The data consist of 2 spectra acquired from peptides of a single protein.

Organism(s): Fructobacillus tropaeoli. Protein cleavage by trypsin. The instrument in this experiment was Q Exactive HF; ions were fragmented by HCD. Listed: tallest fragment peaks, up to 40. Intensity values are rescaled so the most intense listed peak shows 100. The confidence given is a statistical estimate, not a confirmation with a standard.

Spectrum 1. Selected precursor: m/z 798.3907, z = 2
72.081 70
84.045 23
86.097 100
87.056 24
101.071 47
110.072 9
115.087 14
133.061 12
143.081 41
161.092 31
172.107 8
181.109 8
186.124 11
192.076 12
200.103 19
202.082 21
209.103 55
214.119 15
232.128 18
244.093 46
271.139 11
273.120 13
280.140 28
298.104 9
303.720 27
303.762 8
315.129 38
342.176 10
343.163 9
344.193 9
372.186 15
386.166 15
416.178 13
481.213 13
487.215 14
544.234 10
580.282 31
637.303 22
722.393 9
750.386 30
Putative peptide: AHASNVGIASNVDQAAA
Estimated probability: 99%
Annotation:
- 86.097: immonium L/I
- 72.081: immonium V
- 209.103: b2+
- 101.071: immonium Q
- 244.093: internal DQ
- 143.081: y2-H2O+
- 315.129: internal DQA
- 161.092: y2+
- 580.282: b6+
- 750.386: b8+
- 280.140: b3+
- 87.056: immonium N
- 84.045: immonium Q-NH3
- 637.303: b7+
- 202.082: internal SN
- 200.103: internal QA
- 232.128: y3+
- 214.119: y3-H2O+
- 386.166: internal DQAA
- 372.186: internal ASNV
- 481.213: b5+
- 273.120: internal ASN
- 416.178: internal SNVD
- 271.139: internal NVG
- 342.176: y4-H2O+
- 110.072: immonium H
- 722.393: a8+
- 343.163: y4-NH3+
- 181.109: a2+
- 172.107: internal QA-CO

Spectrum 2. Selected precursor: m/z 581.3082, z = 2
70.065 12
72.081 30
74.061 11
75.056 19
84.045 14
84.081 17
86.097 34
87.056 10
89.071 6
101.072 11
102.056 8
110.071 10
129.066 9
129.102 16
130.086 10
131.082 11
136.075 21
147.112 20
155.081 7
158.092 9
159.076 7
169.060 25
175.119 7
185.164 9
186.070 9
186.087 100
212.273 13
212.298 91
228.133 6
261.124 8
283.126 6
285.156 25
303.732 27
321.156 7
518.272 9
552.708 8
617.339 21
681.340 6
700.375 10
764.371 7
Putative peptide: GQVLM(ox)VQNTR
Estimated probability: 99%
Annotation:
- 186.087: b2+
- 86.097: immonium L/I
- 72.081: immonium V
- 285.156: b3+
- 169.060: b2-NH3+
- 617.339: y5+
- 84.045: immonium Q-NH3
- 74.061: immonium T
- 101.072: immonium Q
- 700.375: y6-CH4SO+
- 87.056: immonium N
- 518.272: y4+
- 158.092: a2+
- 175.119: y1+
- 764.371: y6+

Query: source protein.
Phosphoglycerate kinase (pgk, A0A3F3H4C0).

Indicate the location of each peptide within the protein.
GQVLMVQNTR (110-119), AHASNVGIASNVDQAAA (162-178).

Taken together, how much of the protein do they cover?
Of the 405 residues in the protein, the peptides cover 27, or 7%.